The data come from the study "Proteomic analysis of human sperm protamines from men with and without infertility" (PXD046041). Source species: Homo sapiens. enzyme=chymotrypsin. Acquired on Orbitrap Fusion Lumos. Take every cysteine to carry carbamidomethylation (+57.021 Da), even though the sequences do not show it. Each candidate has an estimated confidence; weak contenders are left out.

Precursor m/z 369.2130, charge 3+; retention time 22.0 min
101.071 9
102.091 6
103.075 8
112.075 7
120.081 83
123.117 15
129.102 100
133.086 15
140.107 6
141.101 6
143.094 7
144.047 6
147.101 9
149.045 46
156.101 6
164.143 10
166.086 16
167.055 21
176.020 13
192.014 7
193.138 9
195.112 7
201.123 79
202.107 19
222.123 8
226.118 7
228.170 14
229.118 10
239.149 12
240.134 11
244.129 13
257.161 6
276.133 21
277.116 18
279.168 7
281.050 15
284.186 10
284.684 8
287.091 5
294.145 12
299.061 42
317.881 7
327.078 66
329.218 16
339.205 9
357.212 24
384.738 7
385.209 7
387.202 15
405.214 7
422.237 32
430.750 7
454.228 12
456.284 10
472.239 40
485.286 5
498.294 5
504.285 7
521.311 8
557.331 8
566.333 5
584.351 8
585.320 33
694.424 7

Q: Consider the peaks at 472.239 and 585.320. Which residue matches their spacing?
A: A residue mass of 113.084, that of leucine or isoleucine (L/I), matches the observed gap of 113.081.

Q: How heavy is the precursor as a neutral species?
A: 1104.617 Da [(m/z − 1.00728) × 3].

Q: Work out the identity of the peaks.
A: immonium Q 101.07; immonium F 120.08; y_1 166.09; a_2 201.12; b_2 229.12; y_2-H2O 276.13; y_2-NH3 277.12; y_2 294.15; a_3 329.22; b_3-H2O 339.21; b_3 357.21; y_3-NH3 405.21; y_3 422.24; y_7-NH3 2+ 430.75; b_4-H2O 454.23; int(KDLV) 456.28; b_4 472.24; y_4-NH3 504.29; y_4 521.31; a_5 557.33; b_5 585.32

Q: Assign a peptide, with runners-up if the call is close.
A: DIKDLVKQF, 0.99

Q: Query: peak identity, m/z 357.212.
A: Ion b_3 is the peak at m/z 357.212: the first 3 residues (DIK), charge 1+.

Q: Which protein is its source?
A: Calcium-binding tyrosine phosphorylation-regulated protein (CABYR, O75952), residues 54 to 62.

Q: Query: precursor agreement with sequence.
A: The error is -0.7 ppm, given a calculated m/z of 369.2132.